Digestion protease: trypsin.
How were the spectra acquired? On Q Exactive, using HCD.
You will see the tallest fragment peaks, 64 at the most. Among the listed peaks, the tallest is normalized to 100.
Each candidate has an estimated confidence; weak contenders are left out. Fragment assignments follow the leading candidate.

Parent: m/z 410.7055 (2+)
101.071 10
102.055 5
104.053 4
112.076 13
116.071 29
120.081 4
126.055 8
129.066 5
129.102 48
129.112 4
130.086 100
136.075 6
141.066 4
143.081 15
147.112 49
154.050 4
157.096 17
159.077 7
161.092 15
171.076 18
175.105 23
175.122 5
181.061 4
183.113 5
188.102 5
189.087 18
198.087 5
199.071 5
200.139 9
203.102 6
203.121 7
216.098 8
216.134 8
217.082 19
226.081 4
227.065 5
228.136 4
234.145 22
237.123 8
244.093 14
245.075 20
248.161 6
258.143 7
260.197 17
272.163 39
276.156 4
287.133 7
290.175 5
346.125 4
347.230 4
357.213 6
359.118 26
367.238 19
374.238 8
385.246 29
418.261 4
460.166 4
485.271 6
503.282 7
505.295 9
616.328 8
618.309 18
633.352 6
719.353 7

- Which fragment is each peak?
  147.11 = y1, 260.20 = y2, 374.24 = y3, 503.28 = y4, 618.31 = y5, 719.35 = y6, 203.10 = b2, 129.10 = y1-H2O, 130.09 = y1-NH3, 357.21 = y3-NH3, 485.27 = y4-H2O, 175.11 = a2, 346.13 = internal TDE, 359.12 = internal DEN, 460.17 = internal TDEN, 102.06 = immonium E

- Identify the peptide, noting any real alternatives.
  #1 TTDENLK (near certain)

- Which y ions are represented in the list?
  y1, y2, y3, y4, y5 and y6.

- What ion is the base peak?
  The annotation at m/z 130.086 is y1-NH3, which stands for the last residue (K), charge 1+ after loss of ammonia.